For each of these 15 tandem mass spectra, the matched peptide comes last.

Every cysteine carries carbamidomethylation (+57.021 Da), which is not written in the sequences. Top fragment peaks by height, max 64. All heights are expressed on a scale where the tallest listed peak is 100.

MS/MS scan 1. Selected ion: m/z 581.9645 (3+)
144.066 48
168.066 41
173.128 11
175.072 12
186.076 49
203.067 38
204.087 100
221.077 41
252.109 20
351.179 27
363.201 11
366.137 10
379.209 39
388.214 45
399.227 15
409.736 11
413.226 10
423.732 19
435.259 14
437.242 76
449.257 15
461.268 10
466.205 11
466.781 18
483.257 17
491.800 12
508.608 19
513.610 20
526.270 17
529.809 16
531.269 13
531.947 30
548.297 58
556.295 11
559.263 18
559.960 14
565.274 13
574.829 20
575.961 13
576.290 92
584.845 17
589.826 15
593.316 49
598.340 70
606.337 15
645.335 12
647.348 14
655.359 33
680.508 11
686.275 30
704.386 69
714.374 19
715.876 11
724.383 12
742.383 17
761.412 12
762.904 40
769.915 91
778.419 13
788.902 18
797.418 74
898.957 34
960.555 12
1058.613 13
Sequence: QRAGYKAAIVHNVDSD
Conf.: 0.99
Ion assignments:
y2-H2O: 203.067
y2: 221.077
int. VHN: 351.179
int. YKA: 363.201
b7-H2O++: 379.209
b7++: 388.214
b4: 413.226
b8++: 423.732
int. HNVD: 466.205
b10++: 529.809
a5: 548.297
b5-NH3: 559.263
prec-H2O+++: 575.961
b5: 576.290
b11-NH3++: 589.826
b11++: 598.340
b12++: 655.359
y6: 686.275
b6: 704.386
b15-NH3++: 797.418
b10: 1058.613

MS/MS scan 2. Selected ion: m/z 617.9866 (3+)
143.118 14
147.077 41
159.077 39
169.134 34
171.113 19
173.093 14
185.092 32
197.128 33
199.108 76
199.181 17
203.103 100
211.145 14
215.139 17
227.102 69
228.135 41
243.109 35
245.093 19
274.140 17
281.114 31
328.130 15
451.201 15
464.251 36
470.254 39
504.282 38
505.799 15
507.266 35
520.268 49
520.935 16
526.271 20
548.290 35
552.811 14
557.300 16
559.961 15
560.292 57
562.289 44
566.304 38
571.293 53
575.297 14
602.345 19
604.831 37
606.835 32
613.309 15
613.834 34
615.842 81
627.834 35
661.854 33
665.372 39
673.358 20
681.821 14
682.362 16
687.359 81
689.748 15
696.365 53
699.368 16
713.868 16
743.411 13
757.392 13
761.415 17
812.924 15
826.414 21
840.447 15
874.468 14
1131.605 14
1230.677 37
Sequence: KVEFKEPTTAVVQNFD
Conf.: 0.90
Ion assignments:
b2-NH3: 211.145
y2: 281.114
b4: 504.282
b10-H2O++: 557.300
b10++: 566.304
b11-H2O++: 606.835
b11++: 615.842
b12++: 665.372
b6-H2O: 743.411
b6: 761.415
b7-H2O: 840.447
b10: 1131.605
b11: 1230.677

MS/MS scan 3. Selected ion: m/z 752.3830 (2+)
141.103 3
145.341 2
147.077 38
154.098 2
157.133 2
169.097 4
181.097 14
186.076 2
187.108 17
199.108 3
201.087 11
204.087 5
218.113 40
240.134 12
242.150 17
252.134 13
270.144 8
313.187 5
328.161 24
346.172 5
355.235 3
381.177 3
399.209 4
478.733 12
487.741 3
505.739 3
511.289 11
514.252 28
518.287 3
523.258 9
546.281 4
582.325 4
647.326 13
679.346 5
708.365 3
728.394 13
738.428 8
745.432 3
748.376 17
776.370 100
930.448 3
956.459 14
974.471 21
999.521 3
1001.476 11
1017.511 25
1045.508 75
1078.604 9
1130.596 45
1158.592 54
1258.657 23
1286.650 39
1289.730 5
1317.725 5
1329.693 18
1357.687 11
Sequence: RQNFTEPTAIQAQ
Conf.: 0.99
Ion assignments:
y1: 147.077
int. PT-H2O: 181.097
int. PT: 199.108
y2-NH3: 201.087
y2: 218.113
int. IQ: 242.150
int. PTA-H2O: 252.134
int. PTA: 270.144
int. AIQ: 313.187
y3-H2O: 328.161
y3: 346.172
b3: 399.209
b8-H2O++: 478.733
b8++: 487.741
int. PTAIQ: 511.289
b9-H2O++: 514.252
a4: 518.287
b9++: 523.258
b4: 546.281
int. PTAIQA: 582.325
b5: 647.326
b12++: 679.346
y7: 728.394
a6: 748.376
b6: 776.370
b8-H2O: 956.459
b8: 974.471
a9: 1017.511
b9: 1045.508
a10: 1130.596
b10: 1158.592
a11: 1258.657
b11: 1286.650
a12: 1329.693
b12: 1357.687

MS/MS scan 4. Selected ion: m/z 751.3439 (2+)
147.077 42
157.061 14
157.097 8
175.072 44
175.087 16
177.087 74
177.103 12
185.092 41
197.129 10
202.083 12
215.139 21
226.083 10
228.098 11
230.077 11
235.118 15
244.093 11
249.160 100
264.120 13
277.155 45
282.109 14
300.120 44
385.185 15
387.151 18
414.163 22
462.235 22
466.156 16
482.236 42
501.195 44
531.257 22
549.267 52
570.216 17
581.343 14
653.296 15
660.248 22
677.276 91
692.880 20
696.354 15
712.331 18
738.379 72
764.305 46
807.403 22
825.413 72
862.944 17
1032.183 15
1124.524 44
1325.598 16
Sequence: IYKGFESPSDNSSA
Conf.: 0.90
Ion assignments:
int. SS-CO: 147.077
int. SS-H2O: 157.061
int. SP-CO: 157.097
int. SS: 175.072
y2: 177.087
int. SP: 185.092
int. NS: 202.083
int. DN: 230.077
a2: 249.160
y3: 264.120
b2: 277.155
int. PSD-H2O: 282.109
int. PSD: 300.120
int. SPSD: 387.151
int. PSDN: 414.163
int. KGFE: 462.235
int. PSDNS: 501.195
y7-NH3: 660.248
y7: 677.276
b6: 738.379
y8: 764.305
b7-H2O: 807.403
b7: 825.413
b10: 1124.524
b12: 1325.598

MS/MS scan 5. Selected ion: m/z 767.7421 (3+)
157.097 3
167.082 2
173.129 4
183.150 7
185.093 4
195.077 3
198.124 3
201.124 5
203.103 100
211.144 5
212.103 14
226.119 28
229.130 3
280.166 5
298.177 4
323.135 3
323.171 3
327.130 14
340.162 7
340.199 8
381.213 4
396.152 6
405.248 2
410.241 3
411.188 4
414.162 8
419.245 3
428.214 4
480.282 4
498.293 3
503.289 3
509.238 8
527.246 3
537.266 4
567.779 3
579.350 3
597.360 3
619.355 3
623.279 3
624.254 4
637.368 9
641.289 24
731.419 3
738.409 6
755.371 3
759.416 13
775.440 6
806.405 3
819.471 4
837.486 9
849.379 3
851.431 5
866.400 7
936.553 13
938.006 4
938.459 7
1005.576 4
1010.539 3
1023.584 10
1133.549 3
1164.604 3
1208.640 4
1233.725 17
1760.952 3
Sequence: PNKPTVTVVSPLPNDSINPQPS
Conf.: 0.90
Ion assignments:
int. TV-CO: 173.129
int. PL-CO: 183.150
y2-H2O: 185.093
b2-NH3: 195.077
int. PQ-CO: 198.124
int. TV: 201.124
y2: 203.103
int. PL: 211.144
b2: 212.103
int. PQ: 226.119
int. PTV-H2O: 280.166
int. PTV: 298.177
b3-NH3: 323.171
int. PND: 327.130
int. NPQ: 340.162
b3: 340.199
b8-H2O++: 410.241
y4-NH3: 411.188
int. PNDS: 414.162
b8++: 419.245
y4: 428.214
int. PTVTV: 498.293
b10-H2O++: 503.289
int. PNDSI: 527.246
int. PLPND: 537.266
int. PTVTVV: 597.360
b6-H2O: 619.355
b6: 637.368
int. PNDSIN: 641.289
b7: 738.409
b8-H2O: 819.471
b8: 837.486
b9: 936.553
b10-H2O: 1005.576
b10: 1023.584
b12: 1233.725

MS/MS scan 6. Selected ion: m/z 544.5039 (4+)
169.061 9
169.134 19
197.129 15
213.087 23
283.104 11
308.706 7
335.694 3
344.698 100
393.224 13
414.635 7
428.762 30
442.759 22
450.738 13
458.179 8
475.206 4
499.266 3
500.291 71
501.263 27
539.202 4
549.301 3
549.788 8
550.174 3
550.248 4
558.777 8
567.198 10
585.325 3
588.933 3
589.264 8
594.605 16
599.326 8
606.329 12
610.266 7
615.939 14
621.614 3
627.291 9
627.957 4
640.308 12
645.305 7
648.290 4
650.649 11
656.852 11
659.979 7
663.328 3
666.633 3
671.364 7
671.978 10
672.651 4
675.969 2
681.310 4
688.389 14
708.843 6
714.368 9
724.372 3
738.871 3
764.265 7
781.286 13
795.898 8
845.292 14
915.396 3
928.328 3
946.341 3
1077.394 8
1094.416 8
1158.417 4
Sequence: EGNM[Oxidation]HYDTPDIRRFDPVP
Conf.: 0.90
Ion assignments:
b2-H2O: 169.061
y2-H2O: 197.129
b3-H2O: 283.104
y8++: 500.291
b5-H2O: 567.198
y10++: 606.329
y11++: 656.852
y12++: 714.368
y13++: 795.898
b7-H2O: 845.292
b8-H2O: 946.341
b10-H2O: 1158.417

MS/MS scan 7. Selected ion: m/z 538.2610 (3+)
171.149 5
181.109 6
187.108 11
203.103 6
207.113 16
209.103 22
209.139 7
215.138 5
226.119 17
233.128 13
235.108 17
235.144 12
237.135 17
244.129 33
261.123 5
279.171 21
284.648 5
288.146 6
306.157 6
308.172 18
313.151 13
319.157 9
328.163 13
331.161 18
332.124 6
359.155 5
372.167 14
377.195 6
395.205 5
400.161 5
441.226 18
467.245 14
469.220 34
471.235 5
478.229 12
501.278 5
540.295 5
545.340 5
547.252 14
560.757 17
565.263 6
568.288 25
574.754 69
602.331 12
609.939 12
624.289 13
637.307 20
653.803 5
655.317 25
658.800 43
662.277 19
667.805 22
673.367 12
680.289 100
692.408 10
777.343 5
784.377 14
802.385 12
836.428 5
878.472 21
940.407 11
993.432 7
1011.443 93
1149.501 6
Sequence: KDSFSDPYAHVSFL
Conf.: 0.99
Ion assignments:
int. AH-CO: 181.109
int. VS: 187.108
int. SF-CO: 207.113
int. AH: 209.103
int. HV-CO: 209.139
b2-H2O: 226.119
int. PY-CO: 233.128
int. SF: 235.108
int. HV: 237.135
b2: 244.129
int. PY: 261.123
y2: 279.171
int. AHV: 308.172
b3-H2O: 313.151
b3: 331.161
int. YAH: 372.167
int. AHVS: 395.205
y8++: 467.245
int. PYAH: 469.220
int. YAHV: 471.235
b4: 478.229
b5-H2O: 547.252
b5: 565.263
int. PYAHV: 568.288
b10++: 574.754
y5: 602.331
b11++: 624.289
int. PYAHVS: 655.317
b12-H2O++: 658.800
b6-H2O: 662.277
b12++: 667.805
y6: 673.367
b6: 680.289
b7: 777.343
y7: 836.428
b8: 940.407
b9-H2O: 993.432
b9: 1011.443

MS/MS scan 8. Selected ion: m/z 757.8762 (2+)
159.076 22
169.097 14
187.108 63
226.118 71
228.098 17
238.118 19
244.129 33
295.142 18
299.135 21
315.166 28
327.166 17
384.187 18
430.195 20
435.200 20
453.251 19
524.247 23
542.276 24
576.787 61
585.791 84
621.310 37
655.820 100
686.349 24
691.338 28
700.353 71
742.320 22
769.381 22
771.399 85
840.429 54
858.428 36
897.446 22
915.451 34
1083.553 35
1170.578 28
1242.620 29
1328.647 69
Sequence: DKADKAAASGPASASAP
Conf.: 0.99
Ion assignments:
int. AS: 159.076
y2-H2O: 169.097
y2: 187.108
b2-H2O: 226.118
b2: 244.129
b3: 315.166
y4-H2O: 327.166
b4: 430.195
b12++: 542.276
b13-H2O++: 576.787
b13++: 585.791
b14++: 621.310
b15-H2O++: 655.820
b16-H2O++: 691.338
b7: 700.353
b8: 771.399
b9-H2O: 840.429
b9: 858.428
b10-H2O: 897.446
b10: 915.451
b12: 1083.553
b13: 1170.578
b15: 1328.647

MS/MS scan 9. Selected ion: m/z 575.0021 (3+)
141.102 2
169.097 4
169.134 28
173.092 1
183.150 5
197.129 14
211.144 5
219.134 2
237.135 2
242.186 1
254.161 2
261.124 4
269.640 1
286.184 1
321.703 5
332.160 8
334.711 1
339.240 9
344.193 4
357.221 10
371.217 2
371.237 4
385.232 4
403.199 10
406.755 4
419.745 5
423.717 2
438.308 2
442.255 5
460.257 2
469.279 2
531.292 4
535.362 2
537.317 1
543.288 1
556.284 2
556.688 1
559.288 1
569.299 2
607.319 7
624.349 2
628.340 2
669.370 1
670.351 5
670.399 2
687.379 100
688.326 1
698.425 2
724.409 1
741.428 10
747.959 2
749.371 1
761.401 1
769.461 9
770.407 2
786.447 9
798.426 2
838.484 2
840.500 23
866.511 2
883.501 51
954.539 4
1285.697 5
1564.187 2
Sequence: VPLKPYAAPVPRSQSL
Conf.: 0.99
Ion assignments:
int. AP-CO: 141.102
int. AP: 169.097
a2: 169.134
b2: 197.129
b4-NH3++: 211.144
y2: 219.134
int. LK: 242.186
int. PR: 254.161
int. PY: 261.124
int. PYA: 332.160
int. PLK: 339.240
y6++: 344.193
b7++: 385.232
int. PYAA: 403.199
b4: 438.308
y8++: 442.255
int. KPYA: 460.257
b9++: 469.279
b5: 535.362
int. PVPRS: 537.317
int. PRSQS: 556.284
y6-H2O: 669.370
y6-NH3: 670.351
y6: 687.379
b6: 698.425
b7: 769.461
y7: 786.447
b8: 840.500
y8: 883.501
y9: 954.539
y12: 1285.697

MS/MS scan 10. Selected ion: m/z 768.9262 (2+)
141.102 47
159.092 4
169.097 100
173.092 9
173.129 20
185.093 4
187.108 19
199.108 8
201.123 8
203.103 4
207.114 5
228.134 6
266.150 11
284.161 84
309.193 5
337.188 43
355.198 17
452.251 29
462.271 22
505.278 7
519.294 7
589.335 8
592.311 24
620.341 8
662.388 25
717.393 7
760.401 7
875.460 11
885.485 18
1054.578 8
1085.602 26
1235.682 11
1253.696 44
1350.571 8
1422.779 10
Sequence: TVKSFVGPTPAPAPAP
Conf.: 0.90
Ion assignments:
y2-H2O: 169.097
a2: 173.129
y2: 187.108
int. PT: 199.108
b2: 201.123
y3-H2O: 266.150
y3: 284.161
y4-H2O: 337.188
y4: 355.198
y5: 452.251
int. VKSF: 462.271
int. PAPAPA: 505.278
y7: 620.341
b6: 662.388
y10: 875.460
b11: 1085.602
b13-H2O: 1235.682
b13: 1253.696

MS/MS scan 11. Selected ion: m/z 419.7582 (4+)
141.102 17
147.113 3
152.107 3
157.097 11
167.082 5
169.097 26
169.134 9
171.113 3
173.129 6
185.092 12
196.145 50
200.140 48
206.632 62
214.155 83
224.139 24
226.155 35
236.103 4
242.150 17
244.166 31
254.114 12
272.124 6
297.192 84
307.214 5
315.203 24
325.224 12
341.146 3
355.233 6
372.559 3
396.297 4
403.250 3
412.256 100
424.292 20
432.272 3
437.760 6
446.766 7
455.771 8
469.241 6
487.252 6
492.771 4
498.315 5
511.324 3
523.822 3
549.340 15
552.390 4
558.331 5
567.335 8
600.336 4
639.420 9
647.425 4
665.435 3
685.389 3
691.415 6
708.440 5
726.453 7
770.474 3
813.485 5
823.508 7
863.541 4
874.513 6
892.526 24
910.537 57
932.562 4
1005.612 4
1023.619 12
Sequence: QIPKVVKSPSSLPAKP
Conf.: 0.90
Ion assignments:
y4++: 206.632
a2: 214.155
b2-H2O: 224.139
y2-H2O: 226.155
b2: 242.150
y2: 244.166
int. SPS-H2O: 254.114
int. SPS: 272.124
y3-H2O: 297.192
y3: 315.203
int. PKV: 325.224
y4: 412.256
int. PKVV: 424.292
b8-NH3++: 432.272
b10-H2O++: 523.822
b5-NH3: 549.340
int. PKVVK: 552.390
b11-H2O++: 567.335
int. PKVVKS: 639.420
b6-H2O: 647.425
b6: 665.435
b8-NH3: 863.541

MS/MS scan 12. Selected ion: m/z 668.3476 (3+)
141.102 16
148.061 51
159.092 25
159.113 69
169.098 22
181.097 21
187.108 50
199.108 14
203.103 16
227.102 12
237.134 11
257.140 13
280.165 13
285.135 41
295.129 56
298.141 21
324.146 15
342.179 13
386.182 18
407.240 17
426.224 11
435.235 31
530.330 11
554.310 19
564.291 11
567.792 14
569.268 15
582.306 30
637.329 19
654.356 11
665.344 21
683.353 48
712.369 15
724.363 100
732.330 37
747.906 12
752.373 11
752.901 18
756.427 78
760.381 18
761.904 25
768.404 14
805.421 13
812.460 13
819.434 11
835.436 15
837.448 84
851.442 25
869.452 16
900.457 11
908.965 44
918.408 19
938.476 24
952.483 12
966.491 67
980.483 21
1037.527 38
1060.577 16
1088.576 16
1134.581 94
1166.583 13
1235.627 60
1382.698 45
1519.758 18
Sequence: VSPTVHFTPAEISRSVFE
Conf.: 0.99
Ion assignments:
y1: 148.061
a2: 159.113
b2-H2O: 169.098
int. PT-H2O: 181.097
b2: 187.108
int. PT: 199.108
int. VH: 237.134
int. HF-CO: 257.140
int. HF: 285.135
y2: 295.129
int. PAE: 298.141
int. HFT: 386.182
b8-H2O++: 426.224
int. PTVH: 435.235
y10++: 567.792
int. PTVHF: 582.306
y5: 637.329
int. PAEISR: 654.356
int. PTVHFT: 683.353
y6: 724.363
b14-H2O++: 752.901
y13++: 760.381
b14++: 761.904
b7: 768.404
b15++: 805.421
y7-H2O: 819.434
y7: 837.448
b8-H2O: 851.442
b8: 869.452
y16-NH3++: 900.457
y16++: 908.965
y17++: 952.483
y10: 1134.581
b11: 1166.583
y11: 1235.627
y12: 1382.698
y13: 1519.758

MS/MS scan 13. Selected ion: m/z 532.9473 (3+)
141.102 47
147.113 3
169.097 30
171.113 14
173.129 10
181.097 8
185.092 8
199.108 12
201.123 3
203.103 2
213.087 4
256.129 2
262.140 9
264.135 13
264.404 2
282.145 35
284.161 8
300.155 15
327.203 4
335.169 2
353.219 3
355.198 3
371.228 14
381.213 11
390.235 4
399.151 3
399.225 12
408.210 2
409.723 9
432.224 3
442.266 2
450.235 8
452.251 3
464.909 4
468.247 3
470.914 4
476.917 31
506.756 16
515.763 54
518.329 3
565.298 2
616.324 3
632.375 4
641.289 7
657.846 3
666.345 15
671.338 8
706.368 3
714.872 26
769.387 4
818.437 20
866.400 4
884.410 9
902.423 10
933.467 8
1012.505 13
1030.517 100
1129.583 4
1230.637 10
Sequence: PAPTTVPDGENKKDK
Conf.: 0.99
Ion assignments:
a2: 141.102
y1: 147.113
b2: 169.097
int. PT-CO: 171.113
int. TV-CO: 173.129
int. PT-H2O: 181.097
int. PD-CO: 185.092
int. PT: 199.108
int. TV: 201.123
int. TT: 203.103
int. PD: 213.087
y2: 262.140
int. PTT-H2O: 282.145
int. PTT: 300.155
y6++: 381.213
y3: 390.235
int. PDGE: 399.151
int. PTTV: 399.225
y7++: 409.723
b5-H2O: 450.235
b5: 468.247
y13+++: 476.917
y9-H2O++: 506.756
y9++: 515.763
y4: 518.329
y10++: 565.298
y5: 632.375
int. PDGENK: 641.289
y12++: 666.345
y13++: 714.872
y7: 818.437
y8: 933.467
y9-H2O: 1012.505
y9: 1030.517
y10: 1129.583
y11: 1230.637

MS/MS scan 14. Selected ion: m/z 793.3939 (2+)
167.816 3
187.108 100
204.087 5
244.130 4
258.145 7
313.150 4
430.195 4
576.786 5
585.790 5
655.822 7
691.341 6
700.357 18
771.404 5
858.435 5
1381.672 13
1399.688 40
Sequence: DKADKAAASGPASASAPA
Conf.: 0.90
Ion assignments:
y2: 187.108
b2: 244.130
y3: 258.145
int. ASGP: 313.150
b4: 430.195
b13-H2O++: 576.786
b13++: 585.790
b15-H2O++: 655.822
b16-H2O++: 691.341
b7: 700.357
b8: 771.404
b9: 858.435
b16-H2O: 1381.672
b16: 1399.688

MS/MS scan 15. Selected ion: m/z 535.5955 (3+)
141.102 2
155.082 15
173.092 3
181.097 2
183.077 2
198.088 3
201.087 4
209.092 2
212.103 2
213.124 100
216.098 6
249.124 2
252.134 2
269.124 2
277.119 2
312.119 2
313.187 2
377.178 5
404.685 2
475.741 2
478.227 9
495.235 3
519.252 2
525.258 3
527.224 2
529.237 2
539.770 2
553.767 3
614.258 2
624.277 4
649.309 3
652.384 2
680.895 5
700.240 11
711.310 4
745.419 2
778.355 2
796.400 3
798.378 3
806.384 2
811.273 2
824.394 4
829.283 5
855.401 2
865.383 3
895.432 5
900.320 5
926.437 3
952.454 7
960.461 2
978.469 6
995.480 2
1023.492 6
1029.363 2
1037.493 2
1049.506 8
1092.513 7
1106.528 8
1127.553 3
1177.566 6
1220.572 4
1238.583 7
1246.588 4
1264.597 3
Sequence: GPPPYHESLAGASQPP
Conf.: 0.99
Ion assignments:
b2: 155.082
int. SQ-H2O: 198.088
y2: 213.124
int. SQ: 216.098
b3: 252.134
int. LAGA: 313.187
int. PPYH: 495.235
b10++: 525.258
int. PYHE: 527.224
b11++: 553.767
int. PYHES: 614.258
int. PPYHE: 624.277
b6: 649.309
int. PPYHES: 711.310
b7: 778.355
b8: 865.383
b9-H2O: 960.461
b9: 978.469
b10: 1049.506
b11: 1106.528
b12: 1177.566
y12-H2O: 1238.583
b13-H2O: 1246.588
b13: 1264.597

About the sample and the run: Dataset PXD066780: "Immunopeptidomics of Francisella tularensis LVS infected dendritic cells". Keep in mind that nobody digested this sample with a protease before measuring it. Instrument = Q Exactive.